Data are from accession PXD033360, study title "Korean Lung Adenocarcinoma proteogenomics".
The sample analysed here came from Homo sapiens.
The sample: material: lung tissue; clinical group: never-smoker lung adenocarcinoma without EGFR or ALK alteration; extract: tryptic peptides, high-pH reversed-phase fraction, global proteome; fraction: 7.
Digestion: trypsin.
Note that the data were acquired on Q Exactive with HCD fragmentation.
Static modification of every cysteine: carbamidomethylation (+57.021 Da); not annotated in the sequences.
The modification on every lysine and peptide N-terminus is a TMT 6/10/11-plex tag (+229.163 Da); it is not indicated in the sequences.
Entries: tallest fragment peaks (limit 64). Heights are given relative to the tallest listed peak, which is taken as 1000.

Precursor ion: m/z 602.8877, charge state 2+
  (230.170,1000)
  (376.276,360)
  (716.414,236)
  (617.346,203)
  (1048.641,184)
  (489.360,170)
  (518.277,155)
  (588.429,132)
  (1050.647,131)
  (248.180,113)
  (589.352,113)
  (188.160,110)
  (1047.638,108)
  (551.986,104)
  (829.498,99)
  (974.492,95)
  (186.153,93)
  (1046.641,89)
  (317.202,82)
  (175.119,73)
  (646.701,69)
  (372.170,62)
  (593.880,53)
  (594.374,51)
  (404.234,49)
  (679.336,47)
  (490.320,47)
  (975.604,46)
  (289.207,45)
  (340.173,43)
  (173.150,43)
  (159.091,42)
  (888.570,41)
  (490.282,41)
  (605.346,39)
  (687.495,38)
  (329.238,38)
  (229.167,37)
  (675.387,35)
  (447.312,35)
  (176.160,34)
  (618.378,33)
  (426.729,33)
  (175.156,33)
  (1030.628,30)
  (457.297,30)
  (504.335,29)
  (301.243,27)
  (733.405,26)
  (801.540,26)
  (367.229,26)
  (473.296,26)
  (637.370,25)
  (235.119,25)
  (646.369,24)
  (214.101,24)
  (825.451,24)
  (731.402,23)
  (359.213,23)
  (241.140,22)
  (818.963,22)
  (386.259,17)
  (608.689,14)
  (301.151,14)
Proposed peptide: SSNVVLK, favoured; SSNVVIK, outside chance
These differ only by I and L, which have the same mass.
Precursor neutral mass: 1203.761 Da
Ion assignments for the first candidate: 230.170 tag ion | 376.276 y1 | 716.414 b5 | 617.346 b4 | 489.360 y2 | 518.277 b3 | 588.429 y3 | 589.352 a4 | 829.498 b6 | 317.202 b1 | 593.880 precursor-H2O^2 | 594.374 precursor-NH3^2 | 404.234 b2 | 289.207 a1 | 888.570 y6 | 490.282 a3 | 687.495 y4 | 801.540 y5 | 301.151 internal SNV